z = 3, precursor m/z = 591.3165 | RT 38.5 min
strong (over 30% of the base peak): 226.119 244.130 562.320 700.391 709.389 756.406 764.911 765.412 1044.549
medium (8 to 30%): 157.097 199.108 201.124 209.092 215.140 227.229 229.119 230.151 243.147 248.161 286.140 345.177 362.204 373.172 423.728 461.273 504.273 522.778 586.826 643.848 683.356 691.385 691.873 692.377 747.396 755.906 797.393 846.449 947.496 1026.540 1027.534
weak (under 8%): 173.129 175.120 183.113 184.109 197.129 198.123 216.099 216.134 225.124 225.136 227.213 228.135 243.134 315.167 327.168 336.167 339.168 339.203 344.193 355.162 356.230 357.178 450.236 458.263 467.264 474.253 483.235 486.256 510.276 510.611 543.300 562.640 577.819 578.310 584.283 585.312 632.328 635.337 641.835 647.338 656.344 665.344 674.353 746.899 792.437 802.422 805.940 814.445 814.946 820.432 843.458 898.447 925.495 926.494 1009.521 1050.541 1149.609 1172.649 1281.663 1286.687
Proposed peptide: SGVELNKPTHFTVNTK, 0.99
Modifications: none; Calculated mass: 1770.9264 Da; Error: +0.7 ppm; Explained intensity: 85%; Organism: Danio rerio; Neutral mass: 1770.928 Da; Order not shown by the fragments: S1-G2, T15-K16
Ion assignments:
internal GV 157.10
internal TV-CO 173.13
internal TV-H2O 183.11
internal PT 199.11
internal TV 201.12
internal EL-CO 215.14
internal NT 216.10
a(3) 216.13
internal EL-H2O 225.12
b(3)-H2O 226.12
internal LN 228.14
internal VE 229.12
y(2)-H2O 230.15
internal EL 243.13
internal NK 243.15
b(3) 244.13
y(2) 248.16
internal GVE 286.14
internal TVN 315.17
internal PTH 336.17
internal ELN-H2O 339.17
y(3)-H2O 344.19
y(3)-NH3 345.18
b(4)-H2O 355.16
internal LNK 356.23
internal ELN 357.18
y(3) 362.20
b(4) 373.17
y(7)++ 423.73
a(5) 458.26
y(4) 461.27
y(8)++ 474.25
internal PTHF 483.24
b(5) 486.26
y(13)+++ 510.28
y(13)+++ isotope 510.61
y(9)++ 522.78
y(14)+++ 543.30
y(5) 562.32
y(10)-H2O++ 577.82
y(10)-NH3++ 578.31
internal PTHFT 584.28
parent-H2O+++ 585.31
y(10)++ 586.83
y(11)-NH3++ 635.34
y(11)++ 643.85
b(12)-H2O++ 647.34
b(12)++ 656.34
internal PTHFTV 683.36
y(6)-H2O 691.39
y(12)-NH3++ 691.87
y(12)-NH3++ isotope 692.38
y(12)++ 700.39
y(6) 709.39
y(13)-H2O++ 755.91
y(13)-H2O++ isotope 756.41
y(13)++ 764.91
y(13)++ isotope 765.41
y(14)++ 814.45
y(14)++ isotope 814.95
y(7) 846.45
b(9) 926.49
y(8) 947.50
y(9)-H2O 1026.54
y(9)-H2O isotope 1027.53
y(9) 1044.55
y(10) 1172.65
y(11) 1286.69

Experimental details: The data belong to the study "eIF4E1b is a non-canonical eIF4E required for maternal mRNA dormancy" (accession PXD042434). The specimen is from Danio rerio. Proteolysis was carried out with trypsin. Ions fragmented via HCD.